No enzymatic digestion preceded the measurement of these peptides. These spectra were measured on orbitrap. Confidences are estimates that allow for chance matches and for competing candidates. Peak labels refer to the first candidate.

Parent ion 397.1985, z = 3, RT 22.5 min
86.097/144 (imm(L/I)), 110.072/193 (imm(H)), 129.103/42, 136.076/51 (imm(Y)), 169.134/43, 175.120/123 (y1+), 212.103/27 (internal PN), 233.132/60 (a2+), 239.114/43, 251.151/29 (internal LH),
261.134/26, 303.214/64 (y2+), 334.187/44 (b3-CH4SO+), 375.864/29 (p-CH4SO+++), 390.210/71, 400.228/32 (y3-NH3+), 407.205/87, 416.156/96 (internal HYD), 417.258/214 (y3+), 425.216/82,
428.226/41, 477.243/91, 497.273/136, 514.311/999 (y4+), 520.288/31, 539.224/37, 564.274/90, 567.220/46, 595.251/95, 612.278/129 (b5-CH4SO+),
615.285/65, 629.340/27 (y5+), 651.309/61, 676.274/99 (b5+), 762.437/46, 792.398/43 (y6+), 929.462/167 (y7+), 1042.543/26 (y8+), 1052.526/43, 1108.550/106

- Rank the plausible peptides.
  #1 M[+15.9949]LHYDPNKR - near certain, 99%

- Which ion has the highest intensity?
  m/z 514.311 is labelled y4+, which refers to the last 4 residues (PNKR), charge 1+.